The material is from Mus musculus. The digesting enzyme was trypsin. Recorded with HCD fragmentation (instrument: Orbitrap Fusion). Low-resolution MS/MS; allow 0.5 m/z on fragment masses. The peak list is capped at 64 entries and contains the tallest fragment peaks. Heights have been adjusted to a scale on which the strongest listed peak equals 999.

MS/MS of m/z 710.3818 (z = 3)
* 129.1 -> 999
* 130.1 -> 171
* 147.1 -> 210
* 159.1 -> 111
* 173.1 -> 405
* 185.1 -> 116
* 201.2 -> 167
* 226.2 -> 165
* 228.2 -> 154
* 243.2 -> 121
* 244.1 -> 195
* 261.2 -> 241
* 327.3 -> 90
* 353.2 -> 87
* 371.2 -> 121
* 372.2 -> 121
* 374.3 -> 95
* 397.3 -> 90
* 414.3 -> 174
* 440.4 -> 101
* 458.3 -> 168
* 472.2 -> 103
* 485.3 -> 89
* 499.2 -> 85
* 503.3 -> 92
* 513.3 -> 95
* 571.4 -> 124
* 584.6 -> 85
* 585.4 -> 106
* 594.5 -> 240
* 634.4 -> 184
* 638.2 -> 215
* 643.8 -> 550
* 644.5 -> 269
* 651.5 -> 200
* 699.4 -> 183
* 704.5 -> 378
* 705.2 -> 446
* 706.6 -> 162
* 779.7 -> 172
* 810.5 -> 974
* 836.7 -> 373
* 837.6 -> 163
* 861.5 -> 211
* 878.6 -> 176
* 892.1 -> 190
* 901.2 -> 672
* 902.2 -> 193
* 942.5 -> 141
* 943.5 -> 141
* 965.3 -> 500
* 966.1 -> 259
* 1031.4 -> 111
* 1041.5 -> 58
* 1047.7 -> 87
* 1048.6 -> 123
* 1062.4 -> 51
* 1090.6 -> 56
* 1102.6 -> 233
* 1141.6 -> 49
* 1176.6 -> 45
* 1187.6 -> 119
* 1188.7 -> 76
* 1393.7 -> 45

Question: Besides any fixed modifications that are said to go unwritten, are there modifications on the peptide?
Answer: No, nothing to report.

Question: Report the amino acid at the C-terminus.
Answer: K, that is, lysine.

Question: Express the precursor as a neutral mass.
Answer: Using (m/z − 1.00728) × 3, the mass is 2128.124 Da.

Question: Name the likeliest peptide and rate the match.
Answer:
* SLKELQENPTKQVMELNK, probability 99%

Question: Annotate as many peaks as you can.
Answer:
ion	m/z
y1-H2O	129.1
b7-H2O	810.5
y15²⁺	901.2
y16³⁺	643.8
y16²⁺	965.3
a2	173.1
prec-H2O³⁺	704.5
y14²⁺	836.7
y2	261.2
y10²⁺	594.5
y7	861.5
y1	147.1
y11²⁺	651.5
y2-NH3	244.1
y15-H2O²⁺	892.1
y5	634.4
b6	699.4
b15²⁺	878.6
b4	458.3
b2	201.2
b8	942.5
b5	571.4
y2-H2O	243.2
y10	1187.6
y10-H2O²⁺	585.4
y3	374.3
y4	503.3
y4-H2O	485.3
y10+i	1188.7
y9	1090.6

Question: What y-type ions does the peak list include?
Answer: y1, y2, y3, y4, y5, y7, y9, y10, y11, y14, y15 and y16.

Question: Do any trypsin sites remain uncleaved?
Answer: Cleavage was missed after K3 and K11, for a total of 2.

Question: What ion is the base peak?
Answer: Peak at m/z 129.1, assigned y1-H2O: the last residue (K), charge 1+ after loss of water.